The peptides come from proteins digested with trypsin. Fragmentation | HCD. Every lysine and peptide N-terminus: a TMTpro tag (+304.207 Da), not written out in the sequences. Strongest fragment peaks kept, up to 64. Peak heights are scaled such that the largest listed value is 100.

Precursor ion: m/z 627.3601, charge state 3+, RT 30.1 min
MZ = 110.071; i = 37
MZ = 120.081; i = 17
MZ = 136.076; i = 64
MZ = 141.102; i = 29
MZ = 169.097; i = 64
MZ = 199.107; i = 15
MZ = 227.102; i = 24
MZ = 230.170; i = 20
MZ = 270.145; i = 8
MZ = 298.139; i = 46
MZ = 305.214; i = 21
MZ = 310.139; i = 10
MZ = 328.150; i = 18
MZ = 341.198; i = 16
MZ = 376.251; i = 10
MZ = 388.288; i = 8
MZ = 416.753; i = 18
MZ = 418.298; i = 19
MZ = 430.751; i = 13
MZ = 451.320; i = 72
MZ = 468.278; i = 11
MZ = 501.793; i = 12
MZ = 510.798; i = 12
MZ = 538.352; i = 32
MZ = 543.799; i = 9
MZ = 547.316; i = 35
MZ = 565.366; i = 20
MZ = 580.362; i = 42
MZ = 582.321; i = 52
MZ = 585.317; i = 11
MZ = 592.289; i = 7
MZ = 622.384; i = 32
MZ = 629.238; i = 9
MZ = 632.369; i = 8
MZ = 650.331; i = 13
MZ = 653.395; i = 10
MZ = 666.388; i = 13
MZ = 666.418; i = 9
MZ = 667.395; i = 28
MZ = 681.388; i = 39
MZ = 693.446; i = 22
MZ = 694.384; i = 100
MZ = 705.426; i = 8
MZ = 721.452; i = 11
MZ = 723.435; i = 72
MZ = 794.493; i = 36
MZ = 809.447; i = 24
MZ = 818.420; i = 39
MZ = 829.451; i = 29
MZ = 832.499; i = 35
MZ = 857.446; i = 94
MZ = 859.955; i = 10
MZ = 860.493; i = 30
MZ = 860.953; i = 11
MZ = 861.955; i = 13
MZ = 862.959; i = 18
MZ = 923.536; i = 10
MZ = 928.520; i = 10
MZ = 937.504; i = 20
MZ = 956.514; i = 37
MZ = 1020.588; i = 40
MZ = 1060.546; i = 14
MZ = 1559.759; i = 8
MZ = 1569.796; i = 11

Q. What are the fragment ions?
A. y1 +K (451.320); y2 +E (580.362); y3 +L (693.446); y4 +T (794.493); y5 +E (923.536); y6 +P (1020.588); y6++ (510.798); b1 +L (418.298); b2 +F (565.366); b3 +T (666.418); b4 +G (723.435); b5 +H (860.493); b5++ (430.751); b7++ +PE (543.799); y6-H2O++ (501.793); b4-H2O (705.426); b8-H2O++ (585.317); a5 (832.499); internal-PET-H2O (310.139); internal-PET (328.150); Imm-H (110.071); Imm-F (120.081); cleaved tag (305.214)

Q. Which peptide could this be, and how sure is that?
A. LFTGHPETLEK
Assignment confidence: 90%